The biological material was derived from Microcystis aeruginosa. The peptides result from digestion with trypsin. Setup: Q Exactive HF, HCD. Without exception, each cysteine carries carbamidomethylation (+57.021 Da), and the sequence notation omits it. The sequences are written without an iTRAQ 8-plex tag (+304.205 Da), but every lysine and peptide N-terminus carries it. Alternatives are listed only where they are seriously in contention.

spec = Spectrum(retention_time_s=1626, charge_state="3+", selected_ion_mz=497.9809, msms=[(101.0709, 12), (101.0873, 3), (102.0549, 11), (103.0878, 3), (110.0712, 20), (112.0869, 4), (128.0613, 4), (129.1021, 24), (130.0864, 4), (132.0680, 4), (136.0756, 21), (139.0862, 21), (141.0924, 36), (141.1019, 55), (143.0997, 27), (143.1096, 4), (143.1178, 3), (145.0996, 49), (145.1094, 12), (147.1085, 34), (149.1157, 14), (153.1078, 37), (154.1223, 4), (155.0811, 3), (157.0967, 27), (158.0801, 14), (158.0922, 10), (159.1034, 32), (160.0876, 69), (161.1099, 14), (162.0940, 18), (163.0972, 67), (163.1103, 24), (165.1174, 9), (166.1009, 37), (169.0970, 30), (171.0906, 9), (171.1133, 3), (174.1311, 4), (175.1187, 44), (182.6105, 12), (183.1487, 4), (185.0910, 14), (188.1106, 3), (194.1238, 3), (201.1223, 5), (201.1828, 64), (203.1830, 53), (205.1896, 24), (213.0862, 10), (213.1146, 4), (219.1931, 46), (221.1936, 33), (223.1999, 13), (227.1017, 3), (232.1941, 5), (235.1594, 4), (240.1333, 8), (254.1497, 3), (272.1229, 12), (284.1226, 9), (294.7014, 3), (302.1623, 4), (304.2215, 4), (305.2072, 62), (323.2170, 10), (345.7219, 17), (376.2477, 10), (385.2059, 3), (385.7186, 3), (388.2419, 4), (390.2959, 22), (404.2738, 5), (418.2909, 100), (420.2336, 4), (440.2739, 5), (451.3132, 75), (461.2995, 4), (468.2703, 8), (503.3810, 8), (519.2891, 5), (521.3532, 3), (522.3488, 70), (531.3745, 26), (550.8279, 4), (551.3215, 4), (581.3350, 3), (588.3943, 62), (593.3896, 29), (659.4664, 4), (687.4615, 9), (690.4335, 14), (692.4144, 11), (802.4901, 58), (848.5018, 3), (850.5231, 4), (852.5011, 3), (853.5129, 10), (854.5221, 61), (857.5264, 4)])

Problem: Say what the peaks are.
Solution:
int PAA: 240.1333
int GVD: 272.1229
int DPA: 284.1226
tag ion: 305.2072
y4^2+: 345.7219
int IGVD: 385.2059
a1: 390.2959
b1: 418.2909
y1: 451.3132
a2: 503.3810
y2: 522.3488
b2: 531.3745
b3: 588.3943
y3: 593.3896
a4: 659.4664
b4: 687.4615
y4: 690.4335
b5: 802.4901

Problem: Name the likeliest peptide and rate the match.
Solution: LIGVDPAAK (almost certain, 99%)

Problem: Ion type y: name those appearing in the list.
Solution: y1, y2, y3 and y4.

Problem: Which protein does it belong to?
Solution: Carboxysome assembly protein CcmM (ccmM, B0JVM0), residues 288 to 296.